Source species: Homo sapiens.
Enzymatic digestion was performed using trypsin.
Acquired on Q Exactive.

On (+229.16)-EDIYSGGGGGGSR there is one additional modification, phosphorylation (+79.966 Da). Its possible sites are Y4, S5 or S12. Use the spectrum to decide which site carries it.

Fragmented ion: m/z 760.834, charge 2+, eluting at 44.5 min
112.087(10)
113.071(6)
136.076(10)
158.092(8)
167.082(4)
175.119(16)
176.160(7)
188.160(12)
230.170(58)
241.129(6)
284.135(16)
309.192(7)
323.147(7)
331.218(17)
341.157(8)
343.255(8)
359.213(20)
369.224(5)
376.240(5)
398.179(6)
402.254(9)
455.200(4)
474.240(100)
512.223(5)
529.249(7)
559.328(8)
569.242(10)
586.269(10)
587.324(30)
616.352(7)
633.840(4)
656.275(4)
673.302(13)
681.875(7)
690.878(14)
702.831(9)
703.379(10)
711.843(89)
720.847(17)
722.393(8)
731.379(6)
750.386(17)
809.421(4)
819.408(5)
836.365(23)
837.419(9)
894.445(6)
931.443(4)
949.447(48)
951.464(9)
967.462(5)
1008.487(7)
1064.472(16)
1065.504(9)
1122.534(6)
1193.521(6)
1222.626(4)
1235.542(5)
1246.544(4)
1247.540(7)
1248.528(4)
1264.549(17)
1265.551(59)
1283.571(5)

So it is S12: (+229.16)-EDIYSGGGGGGS(+79.97)R. Putting the modification on S12 matches b5 at 837.419, b7 at 951.464 and b9 at 1065.504; putting it on S5 does not. The site that agrees with b4 at 750.386, b5 at 837.419 and b9 at 1065.504 is S12 and not Y4.

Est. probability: 0.99
Explained peaks:
R-NH3 immonium	112.09
Y immonium	136.08
y1-NH3	158.09
y1	175.12
tag ion	230.17
a1	331.22
b1	359.21
b2	474.24
y7-H3PO4	529.25
a3	559.33
y8-H3PO4	586.27
b3	587.32
y9-H3PO4	673.30
parent-H3PO4++	711.84
a4	722.39
b4	750.39
a5	809.42
b5-H2O	819.41
y10-H3PO4	836.37
b5	837.42
b6	894.45
y11-H3PO4	949.45
b7	951.46
b8	1008.49
y12-H3PO4	1064.47
b9	1065.50
b10	1122.53